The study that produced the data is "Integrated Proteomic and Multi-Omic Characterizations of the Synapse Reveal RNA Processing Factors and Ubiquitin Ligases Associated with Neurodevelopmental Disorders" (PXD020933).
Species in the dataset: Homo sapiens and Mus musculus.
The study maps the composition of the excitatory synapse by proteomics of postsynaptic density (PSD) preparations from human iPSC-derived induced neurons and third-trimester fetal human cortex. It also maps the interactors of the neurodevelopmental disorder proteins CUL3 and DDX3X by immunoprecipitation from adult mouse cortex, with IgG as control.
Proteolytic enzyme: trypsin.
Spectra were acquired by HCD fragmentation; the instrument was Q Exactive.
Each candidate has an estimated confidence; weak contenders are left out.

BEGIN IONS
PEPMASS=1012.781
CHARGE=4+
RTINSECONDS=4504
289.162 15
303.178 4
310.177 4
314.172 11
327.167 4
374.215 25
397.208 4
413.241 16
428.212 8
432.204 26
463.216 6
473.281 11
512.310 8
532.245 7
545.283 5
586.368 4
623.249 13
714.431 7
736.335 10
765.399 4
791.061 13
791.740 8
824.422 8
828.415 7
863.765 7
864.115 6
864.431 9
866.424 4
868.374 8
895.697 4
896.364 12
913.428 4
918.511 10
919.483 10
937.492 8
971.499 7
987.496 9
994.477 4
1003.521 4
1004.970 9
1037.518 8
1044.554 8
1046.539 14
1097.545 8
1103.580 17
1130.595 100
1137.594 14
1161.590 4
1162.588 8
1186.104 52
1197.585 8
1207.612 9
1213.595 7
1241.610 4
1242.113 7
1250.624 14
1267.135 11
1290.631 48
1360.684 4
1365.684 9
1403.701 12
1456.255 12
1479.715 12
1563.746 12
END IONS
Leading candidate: TVIPTQTPGLEPTTLQPTTVLESDGERPPKLEFADNR (weak)
Precursor neutral mass: 4047.095 Da
Fragment assignments: y2 at 289.162 | b5 at 512.310 | y9++ at 545.283 | y21+++ at 791.061 | y7 at 864.431 | b11 at 1137.594 | y21++ at 1186.104 | y22-NH3++ at 1241.610 | y22-NH3++ iso1 at 1242.113 | y26++ at 1456.255